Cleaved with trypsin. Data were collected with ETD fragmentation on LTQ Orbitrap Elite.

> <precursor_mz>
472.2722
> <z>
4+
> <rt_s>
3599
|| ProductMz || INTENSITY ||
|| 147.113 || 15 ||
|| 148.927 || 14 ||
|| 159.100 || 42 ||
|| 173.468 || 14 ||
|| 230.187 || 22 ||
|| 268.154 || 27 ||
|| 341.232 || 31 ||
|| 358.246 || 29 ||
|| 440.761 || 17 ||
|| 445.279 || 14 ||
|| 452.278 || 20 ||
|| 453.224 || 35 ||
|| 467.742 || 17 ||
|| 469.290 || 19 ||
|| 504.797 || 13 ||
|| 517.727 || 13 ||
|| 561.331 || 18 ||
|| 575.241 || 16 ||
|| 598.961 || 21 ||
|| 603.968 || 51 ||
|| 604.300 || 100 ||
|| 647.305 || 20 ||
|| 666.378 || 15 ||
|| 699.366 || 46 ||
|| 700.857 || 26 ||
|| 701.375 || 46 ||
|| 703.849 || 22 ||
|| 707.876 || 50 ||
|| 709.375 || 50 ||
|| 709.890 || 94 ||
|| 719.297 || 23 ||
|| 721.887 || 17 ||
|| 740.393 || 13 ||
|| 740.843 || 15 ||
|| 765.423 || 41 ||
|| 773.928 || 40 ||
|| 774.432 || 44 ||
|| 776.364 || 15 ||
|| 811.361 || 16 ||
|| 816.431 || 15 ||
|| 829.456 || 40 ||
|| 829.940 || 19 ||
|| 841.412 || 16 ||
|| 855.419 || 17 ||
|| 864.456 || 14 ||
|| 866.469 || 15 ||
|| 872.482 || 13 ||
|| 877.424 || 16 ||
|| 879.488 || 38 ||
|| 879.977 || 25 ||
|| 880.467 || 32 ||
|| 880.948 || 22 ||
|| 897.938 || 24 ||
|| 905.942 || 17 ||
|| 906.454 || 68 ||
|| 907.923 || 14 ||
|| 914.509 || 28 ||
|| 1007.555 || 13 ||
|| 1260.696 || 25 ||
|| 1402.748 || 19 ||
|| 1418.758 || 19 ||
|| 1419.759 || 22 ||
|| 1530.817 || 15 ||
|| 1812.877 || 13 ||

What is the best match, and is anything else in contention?
- IVAGSSPHLQRPASAGLPK: 99%

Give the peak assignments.
c14++ (709.89), c16++ iso1 (774.43), z15++ (765.42), z17++ (829.46), c16++ (773.93), z3 (341.23), c4 (358.25), c12 (1260.70), c2 (230.19), z5 (469.29), z11++ (561.33), z9++ (440.76), c13++ (666.38), y1 (147.11), c5 (445.28), c10 (1007.56), z10++ (504.80)

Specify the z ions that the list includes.
z3, z5, z9, z10, z11, z15 and z17.

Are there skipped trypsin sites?
The peptide contains none.